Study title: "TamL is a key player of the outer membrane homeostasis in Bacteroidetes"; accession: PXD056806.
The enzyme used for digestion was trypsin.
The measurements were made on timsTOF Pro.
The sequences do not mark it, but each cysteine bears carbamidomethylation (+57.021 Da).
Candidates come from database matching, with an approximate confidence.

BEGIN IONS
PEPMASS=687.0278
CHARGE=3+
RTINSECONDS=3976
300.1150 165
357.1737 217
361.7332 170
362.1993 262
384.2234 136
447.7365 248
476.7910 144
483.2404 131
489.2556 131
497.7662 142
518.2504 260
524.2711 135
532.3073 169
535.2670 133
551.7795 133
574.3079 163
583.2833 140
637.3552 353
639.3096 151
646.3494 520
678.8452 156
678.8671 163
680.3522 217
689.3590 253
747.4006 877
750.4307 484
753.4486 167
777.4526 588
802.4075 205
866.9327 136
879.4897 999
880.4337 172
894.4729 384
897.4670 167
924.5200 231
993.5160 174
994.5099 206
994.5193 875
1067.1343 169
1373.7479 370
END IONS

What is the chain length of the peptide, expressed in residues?
19 residues.

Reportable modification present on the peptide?
Negative.

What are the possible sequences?
IPVEPTIENATFTNVATNK (firm)

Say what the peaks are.
internal IEN at 357.1737, y3 at 362.1993, y8++ at 447.7365, y9-H2O++ at 489.2556, internal PVEPT at 524.2711, y5 at 532.3073, b6 at 637.3552, y6 at 646.3494, y7 at 747.4006, b7 at 750.4307, y15-NH3++ at 802.4075, y16-NH3++ at 866.9327, b8 at 879.4897, y8 at 894.4729, b9 at 993.5160

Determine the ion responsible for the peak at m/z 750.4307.
Peak m/z 750.4307 -> b7: the first 7 residues (IPVEPTI), charge 1+.

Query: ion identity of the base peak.
The annotation at m/z 879.4897 is b8, which stands for the first 8 residues (IPVEPTIE), charge 1+.

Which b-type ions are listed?
b6, b7, b8 and b9.